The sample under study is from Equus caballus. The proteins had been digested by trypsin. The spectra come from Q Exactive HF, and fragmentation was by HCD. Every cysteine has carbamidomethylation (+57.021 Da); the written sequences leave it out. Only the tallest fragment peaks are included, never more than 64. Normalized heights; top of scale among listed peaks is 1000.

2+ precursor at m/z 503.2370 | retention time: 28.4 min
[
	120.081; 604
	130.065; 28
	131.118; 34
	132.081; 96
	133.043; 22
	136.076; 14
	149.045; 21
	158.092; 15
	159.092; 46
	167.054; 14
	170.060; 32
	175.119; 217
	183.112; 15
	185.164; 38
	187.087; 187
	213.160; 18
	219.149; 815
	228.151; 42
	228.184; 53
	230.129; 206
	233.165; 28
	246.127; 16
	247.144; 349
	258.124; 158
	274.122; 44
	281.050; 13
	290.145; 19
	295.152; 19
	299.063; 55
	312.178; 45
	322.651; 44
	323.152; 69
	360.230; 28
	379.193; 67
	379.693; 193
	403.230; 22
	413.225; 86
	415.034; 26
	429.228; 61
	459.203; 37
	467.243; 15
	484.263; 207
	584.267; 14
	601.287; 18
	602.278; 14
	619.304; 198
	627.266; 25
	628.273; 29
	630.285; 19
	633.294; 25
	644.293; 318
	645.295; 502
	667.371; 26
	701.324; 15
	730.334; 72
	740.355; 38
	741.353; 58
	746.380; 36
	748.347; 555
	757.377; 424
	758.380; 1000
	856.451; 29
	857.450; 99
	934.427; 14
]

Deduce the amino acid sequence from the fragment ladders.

In neutral form, the 2+ precursor at m/z 503.2370 has a mass of 1004.459 Da.

y ladder, starting at 19.018 for water plus a proton, read from the C-terminus:
y1 175.119: +156.101 = R
y2 290.145: +115.026 = D
y3 403.230: +113.085 = L/I
y5 619.304: +216.074 = a gap that may be D + T, or E + S (this step gives no order)
y6 748.347: +129.043 = E
y7 934.427: +186.080 = W
Between the last y ion and the whole peptide (MH+): 71.04 = A

Sequence with mass gaps: AWE{216.074}LDR. Any L could be I.

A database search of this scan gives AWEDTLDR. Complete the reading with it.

216.074 Da is DT, whose residues add up to 216.075.
Peptide mass: 1004.456 Da (calculated).

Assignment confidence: 99%
Explained peaks:
  175.119 y1+
  290.145 y2+
  403.230 y3+
  619.304 y5+
  748.347 y6+
  934.427 y7+
  258.124 b2+
  158.092 y1-NH3+
  602.278 y5-NH3+
  730.334 y6-H2O+
  459.203 y7-NH3++
  230.129 a2+
  159.092 immonium W